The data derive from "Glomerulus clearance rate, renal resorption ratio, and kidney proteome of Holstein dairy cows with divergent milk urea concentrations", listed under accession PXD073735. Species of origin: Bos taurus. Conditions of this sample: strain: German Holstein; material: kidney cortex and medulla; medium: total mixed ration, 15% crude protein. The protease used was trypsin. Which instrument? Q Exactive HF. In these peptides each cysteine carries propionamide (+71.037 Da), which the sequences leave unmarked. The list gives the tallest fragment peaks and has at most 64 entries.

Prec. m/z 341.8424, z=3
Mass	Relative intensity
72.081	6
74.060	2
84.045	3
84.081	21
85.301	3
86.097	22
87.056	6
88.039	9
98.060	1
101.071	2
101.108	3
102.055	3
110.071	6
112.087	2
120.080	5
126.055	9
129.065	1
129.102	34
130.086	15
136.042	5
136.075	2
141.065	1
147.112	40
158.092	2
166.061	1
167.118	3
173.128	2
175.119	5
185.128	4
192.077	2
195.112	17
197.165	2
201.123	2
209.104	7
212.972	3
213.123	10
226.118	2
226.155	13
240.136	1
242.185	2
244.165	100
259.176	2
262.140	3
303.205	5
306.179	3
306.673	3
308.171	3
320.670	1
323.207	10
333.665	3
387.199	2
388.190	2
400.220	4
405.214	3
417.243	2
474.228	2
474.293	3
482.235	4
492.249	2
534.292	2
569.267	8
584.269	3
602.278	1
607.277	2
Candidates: {"KLM(+31.99)SDNGVK": "90%"}
Modifications: dioxidation on M3; Molecular formula: C41H74N12O16S; Calculated mass: 1022.5066 Da; Intensity explained: 41%; Bonds covered: 6 of 8; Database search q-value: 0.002; Order not fixed by the main ion series: K1-L2, G7-V8
Ions assigned:
* 72.081 = immonium V
* 74.060 = y1^2
* 84.081 = immonium K-17
* 86.097 = immonium L/I
* 87.056 = immonium N
* 88.039 = immonium D
* 101.108 = a1
* 129.102 = y1-18
* 130.086 = y1-17
* 147.112 = y1
* 242.185 = b2
* 303.205 = y3
* 387.199 = b3-18
* 388.190 = b3-17
* 400.220 = y4-17
* 405.214 = b3
* 417.243 = y4
* 492.249 = b4
* 602.278 = y6-17
* 607.277 = b5